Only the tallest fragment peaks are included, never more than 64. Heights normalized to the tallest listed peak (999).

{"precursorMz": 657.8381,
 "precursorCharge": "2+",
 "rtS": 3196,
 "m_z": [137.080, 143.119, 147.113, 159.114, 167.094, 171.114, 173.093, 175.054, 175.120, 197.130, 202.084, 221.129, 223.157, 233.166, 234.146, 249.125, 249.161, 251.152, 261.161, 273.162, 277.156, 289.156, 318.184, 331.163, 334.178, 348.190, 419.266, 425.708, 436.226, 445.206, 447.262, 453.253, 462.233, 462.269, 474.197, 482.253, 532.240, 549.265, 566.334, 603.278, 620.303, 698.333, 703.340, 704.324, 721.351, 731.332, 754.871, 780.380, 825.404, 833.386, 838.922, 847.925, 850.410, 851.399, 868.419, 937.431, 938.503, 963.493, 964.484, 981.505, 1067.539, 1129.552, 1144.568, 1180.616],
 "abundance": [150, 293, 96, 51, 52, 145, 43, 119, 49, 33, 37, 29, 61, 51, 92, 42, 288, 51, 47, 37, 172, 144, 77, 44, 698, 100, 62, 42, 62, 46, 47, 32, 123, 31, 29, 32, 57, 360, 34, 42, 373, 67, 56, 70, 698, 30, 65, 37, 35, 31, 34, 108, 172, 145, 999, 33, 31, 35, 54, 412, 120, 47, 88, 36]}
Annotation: 147.11: y1 +K, 234.15: y2 +S, 348.19: y3 +N, 462.23: y4 +N, 549.27: y5 +S, 620.30: y6 +A, 721.35: y7 +T, 868.42: y8 +F, 981.51: y9 +L, 1144.57: y10 +Y, 171.11: b2 +GL, 334.18: b3 +Y, 447.26: b4 +L, 331.16: y3-NH3, 445.21: y4-NH3, 532.24: y5-NH3, 603.28: y6-NH3, 703.34: y7-H2O, 704.32: y7-NH3, 850.41: y8-H2O, 851.40: y8-NH3, 425.71: y8-H2O(2+), 963.49: y9-H2O, 964.48: y9-NH3, 482.25: y9-H2O(2+), 143.12: a2, 419.27: a4, 173.09: int. TA, 202.08: int. SN, 221.13: int. FT-CO, 233.17: int. LF-CO, 249.13: int. FT, 249.16: int. LY-CO, 261.16: int. LF, 277.16: int. LY
Peptide candidates: {"GLYLFTASNNSK": "99%"}
Molecular formula: C59H91N15O19; Calculated monoisotopic mass: 1313.6616 Da; Share of listed intensity explained: 78%; Bond coverage: 10 of 11; Observed mass: 1313.662 Da

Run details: Cleavage enzyme: trypsin. Instrument = Orbitrap Fusion; fragmentation = HCD.